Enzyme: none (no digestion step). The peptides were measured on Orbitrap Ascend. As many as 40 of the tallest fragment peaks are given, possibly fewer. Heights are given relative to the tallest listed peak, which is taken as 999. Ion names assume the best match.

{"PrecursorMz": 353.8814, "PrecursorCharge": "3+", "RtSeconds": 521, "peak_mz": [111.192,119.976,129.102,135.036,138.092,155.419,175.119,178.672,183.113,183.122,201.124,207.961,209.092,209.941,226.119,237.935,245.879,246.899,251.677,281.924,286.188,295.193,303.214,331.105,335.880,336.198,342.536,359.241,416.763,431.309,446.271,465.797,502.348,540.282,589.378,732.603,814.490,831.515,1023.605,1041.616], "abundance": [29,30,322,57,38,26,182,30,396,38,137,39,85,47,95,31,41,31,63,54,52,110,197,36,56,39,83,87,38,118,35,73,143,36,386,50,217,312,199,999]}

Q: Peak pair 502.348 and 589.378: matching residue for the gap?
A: The gap amounts to 87.030; the matching residue is serine (S) at residue mass 87.032.

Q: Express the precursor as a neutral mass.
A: Subtract 1.00728 from the m/z and multiply the result by 3: 1058.622 Da.

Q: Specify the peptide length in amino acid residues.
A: The peptide is 9 residues long.

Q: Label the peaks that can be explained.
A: 175.119: y1, 201.124: a2, 251.677: y4²⁺, 286.188: y2-NH3, 295.193: y5²⁺, 303.214: y2, 359.241: y6²⁺, 431.309: y3, 465.797: y8²⁺, 502.348: y4, 540.282: b5-H2O, 589.378: y5, 814.490: y7-NH3, 831.515: y7

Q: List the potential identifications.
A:
1. EVNKSAKKR	secure, 99%

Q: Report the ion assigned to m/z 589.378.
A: Ion y5 is the peak at m/z 589.378: the last 5 residues (SAKKR), charge 1+.

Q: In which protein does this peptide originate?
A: Lamin-B2 (LMNB2, Q03252), residues 130 to 138.